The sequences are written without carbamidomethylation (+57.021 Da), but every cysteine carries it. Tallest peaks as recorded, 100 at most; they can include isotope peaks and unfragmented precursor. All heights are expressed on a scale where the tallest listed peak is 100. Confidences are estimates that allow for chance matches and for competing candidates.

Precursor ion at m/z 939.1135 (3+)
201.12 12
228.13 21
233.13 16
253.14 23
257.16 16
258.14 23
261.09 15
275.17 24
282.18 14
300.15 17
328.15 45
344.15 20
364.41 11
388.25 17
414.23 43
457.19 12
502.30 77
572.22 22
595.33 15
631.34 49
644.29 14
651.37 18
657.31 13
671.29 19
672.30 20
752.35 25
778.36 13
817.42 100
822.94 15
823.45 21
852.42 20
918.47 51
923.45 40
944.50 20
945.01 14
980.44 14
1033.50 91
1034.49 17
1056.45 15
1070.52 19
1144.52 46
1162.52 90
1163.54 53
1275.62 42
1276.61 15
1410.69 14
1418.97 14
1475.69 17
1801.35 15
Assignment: VSINPYTWFTMEALEDTWENLQK, probability 0.99
Modified residues: none; Precursor mass error: -0.9 ppm; Explained intensity: 55%; Bond coverage: 11 of 22; Source protein: EF-hand domain-containing protein (NEMVEDRAFT_v1g153193, A8DV03); Species: Nematostella vectensis; Stretches of unproven order: V1-N4, P5-M11, E12-A13, Q22-K23
Marked peaks:
201.12  int. SI
228.13  int. IN
257.16  y2-H2O
258.14  y2-NH3
261.09  int. ME
275.17  y2
282.18  b3-H2O
388.25  y3
414.23  b4
502.30  y4
631.34  y5
817.42  y6
918.47  y7
1033.50  y8
1144.52  y9-H2O
1162.52  y9
1275.62  y10
1475.69  y12

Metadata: The origin of the sample is Nematostella vectensis. The sample was digested using trypsin. Instrument for these spectra: Q Exactive. Processing: isotope clusters collapsed and converted to charge 1; other peaks left as measured.